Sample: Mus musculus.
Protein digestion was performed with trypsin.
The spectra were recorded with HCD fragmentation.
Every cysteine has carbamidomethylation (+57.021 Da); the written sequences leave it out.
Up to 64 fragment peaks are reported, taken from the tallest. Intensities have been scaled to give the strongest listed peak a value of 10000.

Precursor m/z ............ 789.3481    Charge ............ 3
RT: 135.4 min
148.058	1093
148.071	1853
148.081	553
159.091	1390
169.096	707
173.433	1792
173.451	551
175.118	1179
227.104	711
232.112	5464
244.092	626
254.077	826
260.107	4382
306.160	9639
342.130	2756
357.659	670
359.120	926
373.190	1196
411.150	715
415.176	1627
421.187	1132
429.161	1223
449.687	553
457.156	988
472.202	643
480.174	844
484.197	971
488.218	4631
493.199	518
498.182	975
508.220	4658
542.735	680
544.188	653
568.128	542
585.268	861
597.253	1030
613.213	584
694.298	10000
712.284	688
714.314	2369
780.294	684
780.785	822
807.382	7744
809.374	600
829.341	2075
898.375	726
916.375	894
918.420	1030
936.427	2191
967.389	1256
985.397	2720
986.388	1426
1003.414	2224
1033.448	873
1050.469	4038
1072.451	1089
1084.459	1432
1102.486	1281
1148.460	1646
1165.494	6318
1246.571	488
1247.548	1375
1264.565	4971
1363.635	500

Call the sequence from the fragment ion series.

Precursor (3+) at m/z 789.3481: neutral mass 2365.022 Da.

y fragments, read from the C-terminus, starting with one water and one proton (19.018):
y1 175.118: +156.100 = R
y2 306.160: +131.042 = M
y3 421.187: +115.027 = D
y4 508.220: +87.033 = S
y5 694.298: +186.078 = W
y6 807.382: +113.084 = L/I
y7 936.427: +129.045 = E
y8 1050.469: +114.042 = N
y9 1165.494: +115.025 = D
y10 1264.565: +99.071 = V
y11 1363.635: +99.070 = V
From: last y ion; to: whole peptide (MH+); difference: 1002.39 = an unassigned stretch

The b series is read from the N-terminus and starts from a proton (1.007):
b2 260.107: +259.100 = tentatively C(+57.02) + V, or M + Q, order unknown
b3 373.190: +113.083 = L/I
b4 488.218: +115.028 = D
b5 585.268: +97.050 = P
b6 714.314: +129.046 = E
b7 829.341: +115.027 = D
b8 916.375: +87.034 = S
b9 1003.414: +87.039 = S

Sequence with mass gaps: [259.100]LDPEDSSVVDNELWSDMR. L is written for L/I.

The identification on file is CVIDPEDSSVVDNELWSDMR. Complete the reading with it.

259.100 = C(+57.02)V (calculated 259.099)
The whole peptide comes to 2365.020 Da, against 2365.022 measured.

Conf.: 0.99
Annotation: 175.118 y1 | 306.160 y2 | 421.187 y3 | 508.220 y4 | 694.298 y5 | 807.382 y6 | 936.427 y7 | 1050.469 y8 | 1165.494 y9 | 1264.565 y10 | 1363.635 y11 | 260.107 b2 | 373.190 b3 | 488.218 b4 | 585.268 b5 | 714.314 b6 | 829.341 b7 | 916.375 b8 | 1003.414 b9 | 918.420 y7-18 | 1033.448 y8-17 | 1148.460 y9-17 | 1247.548 y10-17 | 985.397 b9-18 | 1084.459 b10-18 | 232.112 a2 | 227.104 PE internal | 244.092 NE internal | 342.130 DPE internal | 359.120 DNE internal | 429.161 PEDS internal | 457.156 DPED internal | 472.202 DNEL internal | 159.091 immonium W